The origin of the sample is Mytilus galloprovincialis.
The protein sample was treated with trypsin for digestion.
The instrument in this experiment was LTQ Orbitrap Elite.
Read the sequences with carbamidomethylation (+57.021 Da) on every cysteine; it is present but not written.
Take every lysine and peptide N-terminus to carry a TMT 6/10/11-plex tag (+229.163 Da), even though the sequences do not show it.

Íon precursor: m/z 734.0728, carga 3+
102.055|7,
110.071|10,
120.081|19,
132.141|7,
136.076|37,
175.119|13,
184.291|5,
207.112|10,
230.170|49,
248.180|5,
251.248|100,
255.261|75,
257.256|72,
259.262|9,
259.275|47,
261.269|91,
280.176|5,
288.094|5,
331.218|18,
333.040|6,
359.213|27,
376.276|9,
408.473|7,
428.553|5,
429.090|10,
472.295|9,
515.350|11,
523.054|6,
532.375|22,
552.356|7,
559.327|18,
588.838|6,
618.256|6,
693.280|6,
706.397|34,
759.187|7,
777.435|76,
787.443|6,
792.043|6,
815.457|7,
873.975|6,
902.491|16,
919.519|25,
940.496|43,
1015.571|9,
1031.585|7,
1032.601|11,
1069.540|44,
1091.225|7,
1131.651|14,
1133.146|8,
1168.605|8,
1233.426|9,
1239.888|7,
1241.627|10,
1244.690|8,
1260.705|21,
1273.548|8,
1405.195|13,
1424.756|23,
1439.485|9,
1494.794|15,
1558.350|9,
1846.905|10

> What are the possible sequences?
EISFAYEVLSNADKR
Est. probability: 99%

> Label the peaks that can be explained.
777.435 (b5), 230.170 (whole tag), 1069.540 (b7), 940.496 (b6), 136.076 (imm. Y), 706.397 (b4), 359.213 (b1), 919.519 (y6), 532.375 (y2), 1260.705 (y9), 120.081 (imm. F), 559.327 (b3), 331.218 (a1), 902.491 (y6-NH3), 1494.794 (y11), 175.119 (y1), 515.350 (y2-NH3), 1032.601 (y7), 472.295 (b2), 1015.571 (y7-NH3), 1168.605 (b8), 102.055 (imm. E), 815.457 (y5-NH3)

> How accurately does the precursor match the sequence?
The deviation from the calculated m/z of 734.0720 is +1.1 ppm.

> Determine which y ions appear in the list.
y1, y2, y6, y7, y9 and y11.